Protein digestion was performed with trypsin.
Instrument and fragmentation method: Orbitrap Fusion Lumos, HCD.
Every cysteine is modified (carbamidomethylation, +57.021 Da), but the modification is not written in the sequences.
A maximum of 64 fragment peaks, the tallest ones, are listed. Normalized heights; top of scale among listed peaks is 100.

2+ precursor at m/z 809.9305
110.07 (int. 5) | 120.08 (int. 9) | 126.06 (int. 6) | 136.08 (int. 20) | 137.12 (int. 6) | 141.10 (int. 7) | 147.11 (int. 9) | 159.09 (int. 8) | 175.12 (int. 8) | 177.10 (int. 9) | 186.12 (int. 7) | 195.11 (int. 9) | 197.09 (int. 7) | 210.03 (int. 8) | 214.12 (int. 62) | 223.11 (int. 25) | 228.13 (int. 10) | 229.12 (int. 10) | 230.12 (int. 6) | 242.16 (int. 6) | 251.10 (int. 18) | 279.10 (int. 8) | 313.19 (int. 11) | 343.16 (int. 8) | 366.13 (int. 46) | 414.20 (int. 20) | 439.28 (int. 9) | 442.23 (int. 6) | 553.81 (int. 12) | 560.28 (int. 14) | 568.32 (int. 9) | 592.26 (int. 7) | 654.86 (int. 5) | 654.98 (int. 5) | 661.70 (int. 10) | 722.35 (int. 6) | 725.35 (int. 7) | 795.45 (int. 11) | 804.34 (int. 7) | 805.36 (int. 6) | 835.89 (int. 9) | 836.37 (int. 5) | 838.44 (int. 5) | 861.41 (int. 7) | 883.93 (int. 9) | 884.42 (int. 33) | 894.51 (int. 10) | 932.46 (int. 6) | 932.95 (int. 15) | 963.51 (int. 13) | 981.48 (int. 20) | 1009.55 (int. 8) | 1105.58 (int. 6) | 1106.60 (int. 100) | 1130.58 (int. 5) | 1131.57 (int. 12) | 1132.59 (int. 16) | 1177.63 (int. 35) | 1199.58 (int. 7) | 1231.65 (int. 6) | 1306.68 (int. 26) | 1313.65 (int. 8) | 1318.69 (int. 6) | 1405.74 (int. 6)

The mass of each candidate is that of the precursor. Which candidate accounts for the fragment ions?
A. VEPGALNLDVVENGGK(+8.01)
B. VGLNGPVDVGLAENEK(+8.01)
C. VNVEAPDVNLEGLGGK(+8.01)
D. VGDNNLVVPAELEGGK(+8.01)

VNVEAPDVNLEGLGGK(+8.01), candidate C. Matched b and y ions per candidate: 1 for A, 0 for B, 14 for C and 0 for D.

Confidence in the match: very strong, 99%
Annotated peaks:
439.28: y5
568.32: y6
795.45: y8
894.51: y9
1009.55: y10
1106.60: y11
553.81: y11++
1177.63: y12
1306.68: y13
1405.74: y14
214.12: b2
313.19: b3
442.23: b4
725.35: b7
137.12: y1-H2O
197.09: b2-NH3
186.12: a2
228.13: internal GLG
343.16: internal NVE
414.20: internal NVEA